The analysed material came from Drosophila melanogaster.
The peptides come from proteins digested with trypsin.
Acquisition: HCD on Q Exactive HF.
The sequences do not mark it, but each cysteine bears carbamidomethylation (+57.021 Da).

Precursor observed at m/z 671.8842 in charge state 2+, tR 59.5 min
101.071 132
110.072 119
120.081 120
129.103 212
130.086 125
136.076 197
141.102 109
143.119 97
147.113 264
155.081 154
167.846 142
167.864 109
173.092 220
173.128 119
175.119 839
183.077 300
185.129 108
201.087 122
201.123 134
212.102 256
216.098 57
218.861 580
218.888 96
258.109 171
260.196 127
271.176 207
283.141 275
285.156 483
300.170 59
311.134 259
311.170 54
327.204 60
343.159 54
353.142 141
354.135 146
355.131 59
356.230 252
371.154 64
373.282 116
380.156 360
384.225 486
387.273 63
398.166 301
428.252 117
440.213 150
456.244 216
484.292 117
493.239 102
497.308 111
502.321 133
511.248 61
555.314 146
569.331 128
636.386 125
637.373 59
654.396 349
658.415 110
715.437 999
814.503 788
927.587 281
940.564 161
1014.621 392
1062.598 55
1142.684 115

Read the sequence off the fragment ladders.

Taking the precursor at m/z 671.8842 with its charge of 2+, we get a neutral mass of 1341.754 Da.

y series, C-terminal end first, starting from the mass of water plus a proton (19.018):
y1 147.113: +128.095 = K
y2 260.196: +113.083 = L/I
y3 373.282: +113.086 = L/I
y4 502.321: +129.039 = E
y 658.415: +156.094 = tentatively R, or G + V, order unknown
y 715.437: +57.022 = G
y 814.503: +99.066 = V
y 927.587: +113.084 = L/I
y 1014.621: +87.034 = S
y 1142.684: +128.063 = tentatively Q, or A + G, order unknown
Step from the final y ion to the whole peptide (MH+): 200.08 = tentatively A + E, order unknown

b series, read from the N-terminus, starting from a proton (1.007):
b2 201.087: +200.080 = tentatively A + E, order unknown
b3 258.109: +57.022 = G

Between the cleavages of b 258.109 and y 1014.621, by the precursor mass: 71.04 = A

These singly charged ions give only part of the sequence: {200.080}GASLVG{156.094}ELLK. Read L as L or I.

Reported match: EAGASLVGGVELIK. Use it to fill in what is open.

200.080: EA, 200.080 by calculation
156.094: GV, 156.090 by calculation
Total: 1341.750 Da calculated, 1341.754 Da from the precursor.

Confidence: confident, 99%
Fragment matches: 715.437 (y7), 814.503 (y8), 1014.621 (y10), 398.166 (b5-H2O), 183.077 (b2-H2O), 927.587 (y9), 147.113 (y1), 311.134 (b4-H2O), 173.092 (a2), 129.103 (y1-H2O), 258.109 (b3), 502.321 (y4), 260.196 (y2), 130.086 (y1-NH3), 201.087 (b2), 373.282 (y3), 1142.684 (y12), 658.415 (y6), 511.248 (b6-H2O), 327.204 (internal LVGG), 216.098 (internal GAS), 343.159 (internal GGVE)